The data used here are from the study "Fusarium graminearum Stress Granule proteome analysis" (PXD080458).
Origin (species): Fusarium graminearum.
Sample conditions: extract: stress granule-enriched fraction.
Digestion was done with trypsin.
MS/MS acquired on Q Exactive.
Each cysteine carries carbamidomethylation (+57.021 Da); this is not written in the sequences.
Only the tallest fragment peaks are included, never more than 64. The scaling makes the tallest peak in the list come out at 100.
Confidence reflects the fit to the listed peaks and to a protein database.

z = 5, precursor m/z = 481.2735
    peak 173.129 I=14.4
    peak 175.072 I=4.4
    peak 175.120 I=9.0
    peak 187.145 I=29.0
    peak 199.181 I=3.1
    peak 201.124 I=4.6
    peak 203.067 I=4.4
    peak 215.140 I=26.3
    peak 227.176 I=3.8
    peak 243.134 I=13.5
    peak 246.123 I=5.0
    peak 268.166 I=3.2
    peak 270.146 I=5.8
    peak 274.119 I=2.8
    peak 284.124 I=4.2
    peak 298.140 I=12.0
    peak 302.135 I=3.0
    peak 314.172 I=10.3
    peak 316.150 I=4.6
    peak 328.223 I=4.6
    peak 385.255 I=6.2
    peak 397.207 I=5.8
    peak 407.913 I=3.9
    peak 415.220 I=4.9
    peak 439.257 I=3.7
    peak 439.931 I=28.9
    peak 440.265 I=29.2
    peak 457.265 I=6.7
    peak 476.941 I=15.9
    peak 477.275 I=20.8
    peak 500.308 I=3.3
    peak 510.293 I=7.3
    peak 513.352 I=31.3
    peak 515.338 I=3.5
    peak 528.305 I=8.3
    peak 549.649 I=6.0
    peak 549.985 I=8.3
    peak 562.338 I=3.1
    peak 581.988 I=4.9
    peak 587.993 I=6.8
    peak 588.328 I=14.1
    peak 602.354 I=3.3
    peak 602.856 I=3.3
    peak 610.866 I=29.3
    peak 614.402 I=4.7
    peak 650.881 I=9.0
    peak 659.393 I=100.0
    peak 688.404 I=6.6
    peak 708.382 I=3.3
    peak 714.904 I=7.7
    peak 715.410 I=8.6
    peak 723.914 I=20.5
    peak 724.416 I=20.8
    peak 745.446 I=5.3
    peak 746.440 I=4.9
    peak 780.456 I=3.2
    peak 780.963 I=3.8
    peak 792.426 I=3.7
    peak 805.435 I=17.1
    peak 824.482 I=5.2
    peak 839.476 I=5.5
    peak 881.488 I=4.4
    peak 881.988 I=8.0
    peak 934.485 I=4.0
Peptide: TLLEAIDSIEPPKRPNDKPLR
Probability correct: 99%
Modified residues: none | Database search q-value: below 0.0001 | Residues the ladder does not order: T1-L2, K13-R14, P15-D17, P19-L20
Peak labels:
mz,ion
175.120,y1
385.255,y3
513.352,y4
839.476,y7
562.338,y9^2
610.866,y10^2
659.393,y11^2
439.931,y11^3
723.914,y12^2
780.456,y13^2
549.649,y14^3
881.488,y15^2
587.993,y15^3
215.140,b2
328.223,b3
457.265,b4
528.305,b5
724.416,y6-18
602.354,y10-17^2
650.881,y11-17^2
714.904,y12-18^2
439.257,b4-18
510.293,b5-18
187.145,a2
500.308,a5
173.129,int(SI-28)
175.072,int(DS-28)
199.181,int(LL-28)
201.124,int(SI)
203.067,int(DS)
227.176,int(LL)
243.134,int(LE)
298.140,int(IDS-18)
314.172,int(LEA)
316.150,int(IDS)
708.382,int(PKRPND)
440.265,y11^3 iso1
549.985,y14^3 iso1
588.328,y15^3 iso1
602.856,y10-17^2 iso1
715.410,y12-18^2 iso1
780.963,y13^2 iso1
881.988,y15^2 iso1